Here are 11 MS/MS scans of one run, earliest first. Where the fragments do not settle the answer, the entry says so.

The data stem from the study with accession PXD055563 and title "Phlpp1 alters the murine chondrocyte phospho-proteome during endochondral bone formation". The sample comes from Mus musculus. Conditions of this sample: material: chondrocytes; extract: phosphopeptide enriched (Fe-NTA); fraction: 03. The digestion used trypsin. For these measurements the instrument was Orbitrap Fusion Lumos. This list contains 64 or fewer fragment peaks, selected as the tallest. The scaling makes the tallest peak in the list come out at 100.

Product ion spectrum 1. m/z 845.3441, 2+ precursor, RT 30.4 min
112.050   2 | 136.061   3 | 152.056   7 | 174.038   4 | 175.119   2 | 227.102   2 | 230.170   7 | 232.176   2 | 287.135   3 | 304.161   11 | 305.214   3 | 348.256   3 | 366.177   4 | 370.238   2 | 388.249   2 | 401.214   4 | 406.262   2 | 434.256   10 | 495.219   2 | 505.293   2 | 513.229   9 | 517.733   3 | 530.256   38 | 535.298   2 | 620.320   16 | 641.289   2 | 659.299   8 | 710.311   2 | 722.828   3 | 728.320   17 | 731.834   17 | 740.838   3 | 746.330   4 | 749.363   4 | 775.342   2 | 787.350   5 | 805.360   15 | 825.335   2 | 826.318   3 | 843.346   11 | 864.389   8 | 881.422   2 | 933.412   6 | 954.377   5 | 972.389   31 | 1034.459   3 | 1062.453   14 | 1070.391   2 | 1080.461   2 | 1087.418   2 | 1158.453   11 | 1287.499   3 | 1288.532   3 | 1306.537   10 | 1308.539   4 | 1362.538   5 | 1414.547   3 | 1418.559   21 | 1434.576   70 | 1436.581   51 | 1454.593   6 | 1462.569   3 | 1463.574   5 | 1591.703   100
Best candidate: (tmtpro)-EADEDS(ph)EPERE
Match confidence: near certain, 99%
Chemical formula: C58[13C]7H102N15[15N]2O33P
Mass error: -0.2 ppm
Backbone bonds with an ion: 8 of 10
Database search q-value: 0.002
Neutral mass: 1688.674 Da
Specificity: one end was not made by the enzyme
Assigned peaks: y4 at 530.256, y8-H3PO4 at 972.389, y6-H3PO4 at 728.320, b3 at 620.320, b7-H3PO4 at 1062.453, y7-H3PO4 at 843.346, y10-H3PO4 at 1158.453, y2 at 304.161, b1 at 434.256, y4-NH3 at 513.229, b5 at 864.389, y5 at 659.299, b6-H3PO4 at 933.412, b4 at 749.363, intact tag at 305.214, b10-H3PO4^2 at 722.828, y2-NH3 at 287.135, a1 at 406.262, b2 at 505.293, y5-H2O at 641.289, y9-H3PO4 at 1087.418

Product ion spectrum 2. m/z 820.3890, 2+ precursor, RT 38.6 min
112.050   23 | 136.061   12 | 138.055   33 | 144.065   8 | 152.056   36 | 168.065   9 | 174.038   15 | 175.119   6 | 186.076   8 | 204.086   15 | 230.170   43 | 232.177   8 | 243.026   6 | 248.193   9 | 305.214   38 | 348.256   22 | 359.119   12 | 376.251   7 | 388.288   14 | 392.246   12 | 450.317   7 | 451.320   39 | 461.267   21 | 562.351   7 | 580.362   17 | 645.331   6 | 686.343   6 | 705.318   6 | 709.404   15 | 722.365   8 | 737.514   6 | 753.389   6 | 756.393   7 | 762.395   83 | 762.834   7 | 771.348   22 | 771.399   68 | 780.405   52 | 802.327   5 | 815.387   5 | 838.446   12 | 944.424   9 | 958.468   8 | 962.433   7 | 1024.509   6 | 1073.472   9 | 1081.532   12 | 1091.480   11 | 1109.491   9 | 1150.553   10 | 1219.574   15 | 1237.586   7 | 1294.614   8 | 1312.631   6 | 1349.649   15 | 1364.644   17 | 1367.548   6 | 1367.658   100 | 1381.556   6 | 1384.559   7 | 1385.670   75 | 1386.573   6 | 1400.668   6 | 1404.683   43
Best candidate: (tmtpro)-SS(ph)GGEEEEK(tmtpro)
Match confidence: near certain, 98%
Chemical formula: C52[13C]14H109N12[15N]4O29P
Mass error: -0.0 ppm
Backbone bonds with an ion: 7 of 8
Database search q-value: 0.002
Neutral mass: 1638.763 Da
Specificity: one end was not made by the enzyme
Assigned peaks: p-H3PO4^2 at 771.399, y1 at 451.320, intact tag at 305.214, b2-H3PO4 at 461.267, y2 at 580.362, y3 at 709.404, b1 at 392.246, y4 at 838.446, y7 at 1081.532, b8-H3PO4 at 1091.480, y8-H3PO4 at 1150.553, b7-H3PO4 at 962.433, y2-H2O at 562.351, y6 at 1024.509, b5 at 802.327

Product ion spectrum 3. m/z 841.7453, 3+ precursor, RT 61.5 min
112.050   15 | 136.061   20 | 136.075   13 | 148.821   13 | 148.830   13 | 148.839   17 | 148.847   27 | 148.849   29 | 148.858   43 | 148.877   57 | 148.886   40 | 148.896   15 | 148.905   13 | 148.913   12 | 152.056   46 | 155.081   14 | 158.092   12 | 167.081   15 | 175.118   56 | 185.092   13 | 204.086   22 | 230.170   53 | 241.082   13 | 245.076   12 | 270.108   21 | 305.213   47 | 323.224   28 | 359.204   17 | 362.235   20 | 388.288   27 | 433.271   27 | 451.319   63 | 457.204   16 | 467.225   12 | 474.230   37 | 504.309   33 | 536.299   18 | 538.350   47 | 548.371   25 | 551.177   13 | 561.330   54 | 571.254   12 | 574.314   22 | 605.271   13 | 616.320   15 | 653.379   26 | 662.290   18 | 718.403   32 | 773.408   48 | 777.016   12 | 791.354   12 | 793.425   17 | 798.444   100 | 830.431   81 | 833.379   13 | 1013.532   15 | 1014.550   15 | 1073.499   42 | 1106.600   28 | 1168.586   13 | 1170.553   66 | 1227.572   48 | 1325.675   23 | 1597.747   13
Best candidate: (tmtpro)-GAAGPDGPP(ox)GAQGPP(ox)GLQGMP(ox)GER
Match confidence: likely, 70%
Neutral mass: 2522.214 Da
Assigned peaks: b7 at 830.431, y11 at 1170.553, y1 at 175.118, b4 at 561.330, y12 at 1227.572, b6 at 773.408, intact tag at 305.213, y10 at 1073.499, y4 at 474.230, b3 at 504.309, b2 at 433.271, internal GPD at 270.108, b1 at 362.235, y6 at 662.290, y4-NH3 at 457.204, b11 at 1168.586, y5 at 605.271, y1-NH3 at 158.092, internal PP(ox)GAQ at 467.225

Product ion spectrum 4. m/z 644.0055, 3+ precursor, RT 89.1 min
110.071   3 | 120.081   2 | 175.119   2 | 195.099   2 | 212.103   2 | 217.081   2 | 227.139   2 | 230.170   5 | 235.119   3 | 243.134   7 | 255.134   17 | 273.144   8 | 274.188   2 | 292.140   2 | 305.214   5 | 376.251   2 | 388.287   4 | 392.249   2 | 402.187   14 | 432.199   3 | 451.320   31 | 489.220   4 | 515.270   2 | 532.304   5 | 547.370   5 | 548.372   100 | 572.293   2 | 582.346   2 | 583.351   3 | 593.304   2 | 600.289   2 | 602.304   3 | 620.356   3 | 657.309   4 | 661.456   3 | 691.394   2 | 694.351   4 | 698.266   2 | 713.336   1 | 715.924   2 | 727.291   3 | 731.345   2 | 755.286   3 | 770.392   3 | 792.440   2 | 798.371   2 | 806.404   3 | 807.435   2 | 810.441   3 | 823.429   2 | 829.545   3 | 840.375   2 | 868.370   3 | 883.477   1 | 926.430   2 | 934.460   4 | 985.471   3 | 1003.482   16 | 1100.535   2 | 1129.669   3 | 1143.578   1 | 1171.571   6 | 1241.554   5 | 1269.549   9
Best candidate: (tmtpro)-VTDATETTITISW(diox)R
Match confidence: toss-up, 40%
Neutral mass: 1928.995 Da
Assigned peaks: intact tag at 305.214, y5 at 694.351, b3 at 620.356, b4 at 691.394, b5 at 792.440, y6 at 807.435, y1 at 175.119, y4 at 593.304

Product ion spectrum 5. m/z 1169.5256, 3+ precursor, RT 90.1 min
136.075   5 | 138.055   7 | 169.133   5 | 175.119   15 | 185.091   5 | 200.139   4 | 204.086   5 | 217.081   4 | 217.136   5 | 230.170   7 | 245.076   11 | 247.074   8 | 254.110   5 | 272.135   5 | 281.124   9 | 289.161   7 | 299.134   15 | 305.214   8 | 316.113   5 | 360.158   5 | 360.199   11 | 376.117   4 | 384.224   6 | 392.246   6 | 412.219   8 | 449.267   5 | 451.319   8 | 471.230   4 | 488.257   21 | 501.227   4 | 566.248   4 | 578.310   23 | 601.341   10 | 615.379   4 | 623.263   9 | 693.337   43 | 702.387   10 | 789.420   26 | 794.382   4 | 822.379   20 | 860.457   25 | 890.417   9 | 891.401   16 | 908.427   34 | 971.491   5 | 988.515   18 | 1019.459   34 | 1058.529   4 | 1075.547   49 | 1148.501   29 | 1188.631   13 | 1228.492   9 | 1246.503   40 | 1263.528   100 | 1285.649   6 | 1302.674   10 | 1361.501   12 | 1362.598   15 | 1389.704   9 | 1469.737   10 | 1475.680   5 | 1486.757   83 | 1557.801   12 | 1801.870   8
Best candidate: (tmtpro)-SGEDES(ph)QEDVLMDEAPSNLSQASTLQANR isolated at M+1
Match confidence: near certain, 99%
Chemical formula: C132[13C]7H227N38[15N]2O61PS
Backbone bonds with an ion: 22 of 28
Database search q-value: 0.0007
Neutral mass: 3505.555 Da (M+1 peak)
Assigned peaks: b9-H3PO4 at 1263.528, y14 at 1486.757, y10 at 1075.547, b4 at 693.337, b7-H3PO4 at 1019.459, b8-H3PO4 at 1148.501, y7 at 789.420, y8 at 860.457, b3 at 578.310, y4 at 488.257, b5 at 822.379, y9 at 988.515, b6-H3PO4 at 891.401, internal PSN at 299.134, b10-H3PO4 at 1362.598, y1 at 175.119, y11 at 1188.631, y15 at 1557.801, b9 at 1361.501, y3 at 360.199, internal ED at 245.076, y12 at 1302.674, y5 at 601.341, y14-NH3 at 1469.737, y6 at 702.387, y13 at 1389.704, internal PSN-H2O at 281.124, internal PSNL at 412.219, intact tag at 305.214, y17 at 1801.870, internal MD at 247.074, y2 at 289.161, b1 at 392.246, y12-NH3 at 1285.649, internal DEA at 316.113, b11-H3PO4 at 1475.680, y9-NH3 at 971.491, internal PS at 185.091, internal LMD at 360.158, b2 at 449.267, y2-NH3 at 272.135, y10-NH3 at 1058.529, internal MDE at 376.117, internal ED-CO at 217.081, a5 at 794.382, y4-NH3 at 471.230

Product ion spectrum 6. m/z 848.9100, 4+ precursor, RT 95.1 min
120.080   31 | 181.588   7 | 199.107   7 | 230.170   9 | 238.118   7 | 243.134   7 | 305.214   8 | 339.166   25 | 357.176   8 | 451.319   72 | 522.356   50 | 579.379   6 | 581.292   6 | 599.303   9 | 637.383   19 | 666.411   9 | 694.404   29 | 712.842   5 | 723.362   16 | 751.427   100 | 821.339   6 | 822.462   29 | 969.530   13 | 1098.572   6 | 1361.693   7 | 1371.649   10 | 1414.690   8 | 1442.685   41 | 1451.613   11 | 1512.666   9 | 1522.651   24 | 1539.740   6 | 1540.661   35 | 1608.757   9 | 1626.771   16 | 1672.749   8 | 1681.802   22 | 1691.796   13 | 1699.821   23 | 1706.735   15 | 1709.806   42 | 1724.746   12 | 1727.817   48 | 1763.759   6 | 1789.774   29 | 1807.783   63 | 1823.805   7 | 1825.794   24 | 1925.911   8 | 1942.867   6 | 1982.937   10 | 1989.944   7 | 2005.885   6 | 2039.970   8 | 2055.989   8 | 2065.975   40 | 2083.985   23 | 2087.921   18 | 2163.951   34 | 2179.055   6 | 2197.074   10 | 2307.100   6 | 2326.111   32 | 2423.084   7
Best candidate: (tmtpro)-SFS(ph)DEREFSAPSTPTGTLEFAGGDAK(tmtpro)
Match confidence: likely, 80%
Alternative assignments: (tmtpro)-S(ph)FSDEREFSAPSTPTGTLEFAGGDAK(tmtpro), long shot, 20%
The peaks do not settle the modification site.
Neutral mass: 3391.611 Da
Assigned peaks, assuming the first: y5 at 751.427, y1 at 451.319, b13-H2O at 1807.783, y2 at 522.356, b13-H3PO4 at 1727.817, b10-H3PO4 at 1442.685, b10 at 1540.661, b17-H2O at 2163.951, b19-H3PO4 at 2326.111, imm F at 120.080, y6 at 822.462, y4 at 694.404, b13 at 1825.794, b10-H2O at 1522.651, b17-H3PO4 at 2083.985, y3 at 637.383, b4-H3PO4 at 723.362, b12-H3PO4 at 1626.771, b12-H2O at 1706.735, y7 at 969.530, b12 at 1724.746, b9-H2O at 1451.613, b16-H3PO4 at 1982.937, b18-H3PO4 at 2197.074, b9-H3PO4 at 1371.649, internal PTGTLE at 599.303, a10 at 1512.666, intact tag at 305.214, internal APST at 357.176, b15-H3PO4 at 1925.911, internal LE at 243.134, internal TP at 199.107, y8 at 1098.572, b11-H3PO4 at 1539.740, b4 at 821.339, b15-H2O at 2005.885

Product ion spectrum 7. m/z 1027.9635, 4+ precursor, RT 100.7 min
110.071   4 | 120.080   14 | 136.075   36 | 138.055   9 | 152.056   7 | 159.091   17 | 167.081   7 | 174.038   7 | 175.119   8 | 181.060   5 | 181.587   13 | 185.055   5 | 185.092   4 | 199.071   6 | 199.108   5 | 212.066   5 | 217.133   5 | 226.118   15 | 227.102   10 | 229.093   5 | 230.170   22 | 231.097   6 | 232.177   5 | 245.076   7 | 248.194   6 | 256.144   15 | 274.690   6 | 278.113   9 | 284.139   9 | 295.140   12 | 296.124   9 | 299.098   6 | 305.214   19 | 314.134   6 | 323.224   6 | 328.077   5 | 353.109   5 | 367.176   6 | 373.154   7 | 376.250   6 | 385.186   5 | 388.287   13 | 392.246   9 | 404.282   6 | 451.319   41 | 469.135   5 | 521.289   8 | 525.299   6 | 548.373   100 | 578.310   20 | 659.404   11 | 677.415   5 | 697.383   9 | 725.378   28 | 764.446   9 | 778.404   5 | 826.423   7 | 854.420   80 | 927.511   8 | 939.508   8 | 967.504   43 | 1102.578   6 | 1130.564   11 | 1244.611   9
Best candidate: (tmtpro)-SEGFELYNNS(ph)AQN(deam)GSPESPQM(ox)PWTEYSEPK(tmtpro)
Match confidence: toss-up, 60%
Alternative assignments: (tmtpro)-SEGFELYNN(deam)S(ph)AQNGSPESPQM(ox)PWTEYSEPK(tmtpro), long shot, 10%
Neutral mass: 4107.825 Da
Assigned peaks, assuming the first: y2 at 548.373, b5 at 854.420, b6 at 967.504, y1 at 451.319, imm Y at 136.075, b4 at 725.378, b3 at 578.310, intact tag at 305.214, imm W at 159.091, internal PQ at 226.118, internal PW-CO at 256.144, imm F at 120.080, b7 at 1130.564, y3-H2O at 659.404, internal PE at 227.102, internal YN at 278.113, y4 at 764.446, internal PW at 284.139, b1 at 392.246, a4 at 697.383, internal SPE-H2O at 296.124, b8 at 1244.611, a6 at 939.508, y5 at 927.511, b2 at 521.289, internal PQM(ox) at 373.154, internal SP-H2O at 167.081, a5 at 826.423, internal PWT-H2O at 367.176, y2^2 at 274.690, internal SPE at 314.134, internal TE at 231.097, a7 at 1102.578, internal PE-CO at 199.108, internal NN at 229.093, internal PWT at 385.186, y3 at 677.415, internal SP at 185.092

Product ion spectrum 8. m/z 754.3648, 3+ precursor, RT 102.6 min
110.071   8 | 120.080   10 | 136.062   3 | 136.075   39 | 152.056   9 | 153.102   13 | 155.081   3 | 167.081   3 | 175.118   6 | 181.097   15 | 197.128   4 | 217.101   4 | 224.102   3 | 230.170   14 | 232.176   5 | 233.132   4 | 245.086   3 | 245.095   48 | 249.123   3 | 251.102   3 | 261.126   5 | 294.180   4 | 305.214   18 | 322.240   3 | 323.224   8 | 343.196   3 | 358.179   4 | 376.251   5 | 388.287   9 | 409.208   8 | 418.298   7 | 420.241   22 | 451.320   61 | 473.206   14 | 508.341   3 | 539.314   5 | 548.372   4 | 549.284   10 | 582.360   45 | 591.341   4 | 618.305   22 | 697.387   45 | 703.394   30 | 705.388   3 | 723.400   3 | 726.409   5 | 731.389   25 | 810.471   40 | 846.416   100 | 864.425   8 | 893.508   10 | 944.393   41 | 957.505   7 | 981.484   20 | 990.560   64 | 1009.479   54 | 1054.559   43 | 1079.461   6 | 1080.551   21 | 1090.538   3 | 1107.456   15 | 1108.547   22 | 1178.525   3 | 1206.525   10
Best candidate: (tmtpro)-DES(ph)IDYVPM(ox)LDMK(tmtpro) isolated at M+1
Match confidence: near certain, 98%
Chemical formula: C83[13C]14H157N16[15N]4O34PS2
Backbone bonds with an ion: 10 of 12
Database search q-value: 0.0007
Neutral mass: 2260.073 Da (M+1 peak)
Assigned peaks: b5-H3PO4 at 846.416, y6-CH4SO at 990.560, y1 at 451.320, b6-H3PO4 at 1009.479, internal PM(ox) at 245.095, y3 at 697.387, y2 at 582.360, y6 at 1054.559, b5 at 944.393, y4 at 810.471, imm Y at 136.075, b4-H3PO4 at 731.389, b3-H3PO4 at 618.305, b1 at 420.241, b7-H3PO4 at 1108.547, intact tag at 305.214, b6 at 1107.456, internal PM(ox)LD at 473.206, b7 at 1206.525, y5-CH4SO at 893.508, b2 at 549.284, y5 at 957.505, a6 at 1079.461, internal M(ox)L at 261.126, internal PM(ox)L at 358.179, internal VP at 197.128, internal PM(ox)-CO at 217.101, internal M(ox)L-CO at 233.132, a7 at 1178.525

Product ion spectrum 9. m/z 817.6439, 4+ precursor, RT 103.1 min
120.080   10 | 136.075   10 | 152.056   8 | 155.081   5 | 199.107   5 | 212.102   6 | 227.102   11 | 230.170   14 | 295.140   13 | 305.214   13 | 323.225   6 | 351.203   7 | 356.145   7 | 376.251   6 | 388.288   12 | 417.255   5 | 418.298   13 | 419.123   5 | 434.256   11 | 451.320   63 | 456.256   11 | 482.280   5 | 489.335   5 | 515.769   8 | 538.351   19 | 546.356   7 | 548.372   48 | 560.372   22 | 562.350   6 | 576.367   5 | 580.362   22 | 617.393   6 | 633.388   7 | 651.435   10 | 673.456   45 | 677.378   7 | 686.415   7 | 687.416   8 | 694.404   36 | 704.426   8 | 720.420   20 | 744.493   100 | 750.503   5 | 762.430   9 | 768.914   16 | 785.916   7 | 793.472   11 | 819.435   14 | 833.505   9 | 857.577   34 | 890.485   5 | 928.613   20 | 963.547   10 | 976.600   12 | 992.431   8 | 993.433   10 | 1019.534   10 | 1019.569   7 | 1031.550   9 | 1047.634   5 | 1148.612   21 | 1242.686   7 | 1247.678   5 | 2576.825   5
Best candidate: (tmtpro)-LAALALAS(ph)SEN(deam)SSTPEEC(cam)EEVNEK(tmtpro)
Match confidence: long shot, 25%
Alternative assignments: (tmtpro)-LAALALASSENSST(ph)PEEC(cam)EEVNEK(tmtpro) isolated at M+1, long shot, 20%; (tmtpro)-LAALALAS(ph)SENSSTPEEC(cam)EEVNEK(tmtpro) isolated at M+1, long shot, 10%; (tmtpro)-LAALALASS(ph)ENSSTPEEC(cam)EEVNEK(tmtpro) isolated at M+1, long shot, 10%
Neutral mass: 3266.546 Da
Assigned peaks, assuming the first: b5 at 744.493, y1 at 451.320, b4 at 673.456, y3 at 694.404, b6 at 857.577, y2 at 580.362, b3 at 560.372, b7 at 928.613, intact tag at 305.214, b1 at 418.298, y4 at 793.472, internal PE at 227.102, internal PEE at 356.145, y3-NH3 at 677.378, y2-H2O at 562.350, internal TP at 199.107, b2 at 489.335, internal EEC(cam) at 419.123

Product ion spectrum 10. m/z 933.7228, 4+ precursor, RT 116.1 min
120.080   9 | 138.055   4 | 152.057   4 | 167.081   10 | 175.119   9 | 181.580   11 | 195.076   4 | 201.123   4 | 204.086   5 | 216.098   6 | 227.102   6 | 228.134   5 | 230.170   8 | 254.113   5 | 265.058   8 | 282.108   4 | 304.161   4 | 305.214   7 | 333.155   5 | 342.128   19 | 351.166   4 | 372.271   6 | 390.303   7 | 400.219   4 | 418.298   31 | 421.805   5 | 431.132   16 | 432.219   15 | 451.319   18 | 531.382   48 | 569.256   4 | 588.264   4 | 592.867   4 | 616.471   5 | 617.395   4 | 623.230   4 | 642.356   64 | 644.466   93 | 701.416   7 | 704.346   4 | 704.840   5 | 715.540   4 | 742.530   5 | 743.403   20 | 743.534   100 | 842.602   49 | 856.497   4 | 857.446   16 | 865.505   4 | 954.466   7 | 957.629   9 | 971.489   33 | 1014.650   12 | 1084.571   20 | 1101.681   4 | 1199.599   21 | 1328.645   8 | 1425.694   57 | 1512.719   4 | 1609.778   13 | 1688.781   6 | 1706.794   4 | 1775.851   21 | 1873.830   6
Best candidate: (tmtpro)-ILLVVN(deam)GSTQATNLEPS(ph)PSPEDLNNTPLGAER
Match confidence: very likely, 90%
Chemical formula: C151[13C]7H261N40[15N]2O59P
Mass error: -0.2 ppm
Backbone bonds with an ion: 22 of 31
Neutral mass: 3730.862 Da
Assigned peaks: b4 at 743.534, b3 at 644.466, y6 at 642.356, y13 at 1425.694, b5 at 842.602, b2 at 531.382, y9 at 971.489, b1 at 418.298, y17-H3PO4 at 1775.851, y11 at 1199.599, y10 at 1084.571, y7 at 743.403, internal PED at 342.128, y8 at 857.446, y4 at 432.219, y15 at 1609.778, b7 at 1014.650, y1 at 175.119, b6 at 957.629, internal PS(ph) at 265.058, y12 at 1328.645, intact tag at 305.214, y9-NH3 at 954.466, a1 at 390.303, internal EP at 227.102, y17 at 1873.830, internal TN at 216.098, y13-NH3^2 at 704.840, a3 at 616.471, internal NL at 228.134, b8 at 1101.681, y2 at 304.161, y13-H2O^2 at 704.346, a4 at 715.540, y14 at 1512.719, internal PEDLN at 569.256, internal ATNL at 400.219

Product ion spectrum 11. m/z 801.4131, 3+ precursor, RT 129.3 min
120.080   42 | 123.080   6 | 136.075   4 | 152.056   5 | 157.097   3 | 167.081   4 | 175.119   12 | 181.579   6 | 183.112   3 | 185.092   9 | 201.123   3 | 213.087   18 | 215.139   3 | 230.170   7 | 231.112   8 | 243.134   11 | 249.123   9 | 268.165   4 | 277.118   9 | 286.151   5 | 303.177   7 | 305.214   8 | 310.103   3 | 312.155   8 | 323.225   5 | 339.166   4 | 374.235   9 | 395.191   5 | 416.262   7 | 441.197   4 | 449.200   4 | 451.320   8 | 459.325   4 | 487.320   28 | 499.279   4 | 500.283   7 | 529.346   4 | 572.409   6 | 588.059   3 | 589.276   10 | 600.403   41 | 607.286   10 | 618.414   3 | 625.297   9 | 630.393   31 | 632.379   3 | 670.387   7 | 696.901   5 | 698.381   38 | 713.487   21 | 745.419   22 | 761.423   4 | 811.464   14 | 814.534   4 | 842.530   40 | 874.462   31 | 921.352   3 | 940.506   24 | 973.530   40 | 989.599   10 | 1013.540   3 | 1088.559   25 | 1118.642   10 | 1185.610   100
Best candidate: (tmtpro)-S(ph)LLLEFEPDVEDTLLQR isolated at M+1
Match confidence: near certain, 99%
Chemical formula: C98[13C]7H171N22[15N]2O37P
Backbone bonds with an ion: 13 of 16
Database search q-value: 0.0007
Neutral mass: 2401.217 Da (M+1 peak)
Assigned peaks: y10 at 1185.610, imm F at 120.080, b3-H3PO4 at 600.403, b5-H3PO4 at 842.530, y8 at 973.530, b3 at 698.381, y5 at 630.393, y7 at 874.462, b2-H3PO4 at 487.320, y9 at 1088.559, b5 at 940.506, y6 at 745.419, b4-H3PO4 at 713.487, internal PD at 213.087, b4 at 811.464, y1 at 175.119, internal LE at 243.134, b6-H3PO4 at 989.599, b7-H3PO4 at 1118.642, internal EF-CO at 249.123, internal EF at 277.118, internal PD-CO at 185.092, internal PDV at 312.155, intact tag at 305.214, y2 at 303.177, a3 at 670.387, y3 at 416.262, y2-NH3 at 286.151, internal EPDV at 441.197, y4 at 529.346, internal TL at 215.139